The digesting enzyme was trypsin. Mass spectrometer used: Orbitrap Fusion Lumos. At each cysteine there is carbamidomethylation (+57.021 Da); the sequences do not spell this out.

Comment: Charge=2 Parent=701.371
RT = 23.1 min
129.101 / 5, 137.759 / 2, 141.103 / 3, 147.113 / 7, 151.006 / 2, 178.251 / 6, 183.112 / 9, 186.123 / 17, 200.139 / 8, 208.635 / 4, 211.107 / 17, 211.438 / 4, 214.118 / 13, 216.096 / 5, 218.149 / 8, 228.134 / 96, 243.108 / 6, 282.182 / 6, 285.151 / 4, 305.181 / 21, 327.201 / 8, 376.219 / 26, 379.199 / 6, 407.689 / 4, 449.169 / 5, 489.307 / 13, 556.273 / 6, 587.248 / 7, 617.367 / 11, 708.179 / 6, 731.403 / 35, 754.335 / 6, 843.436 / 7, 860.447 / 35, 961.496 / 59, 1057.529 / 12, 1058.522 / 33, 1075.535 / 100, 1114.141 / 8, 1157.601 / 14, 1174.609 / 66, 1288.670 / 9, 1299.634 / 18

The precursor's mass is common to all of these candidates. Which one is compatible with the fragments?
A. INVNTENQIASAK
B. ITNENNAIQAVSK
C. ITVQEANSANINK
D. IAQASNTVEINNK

A; INVNTENQIASAK. Ion types: b and y; matched: 13 for A, 2 for B, 3 for C and 2 for D.

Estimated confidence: near certain, 99%
Labelled peaks: 147.113 [y1], 218.149 [y2], 305.181 [y3], 376.219 [y4], 489.307 [y5], 617.367 [y6], 731.403 [y7], 860.447 [y8], 961.496 [y9], 1075.535 [y10], 1174.609 [y11], 228.134 [b2], 327.201 [b3], 129.101 [y1-H2O], 1057.529 [y10-H2O], 1058.522 [y10-NH3], 211.107 [b2-NH3], 200.139 [a2], 186.123 [internal NV-CO], 214.118 [internal NV], 216.096 [internal NT], 243.108 [internal NQ]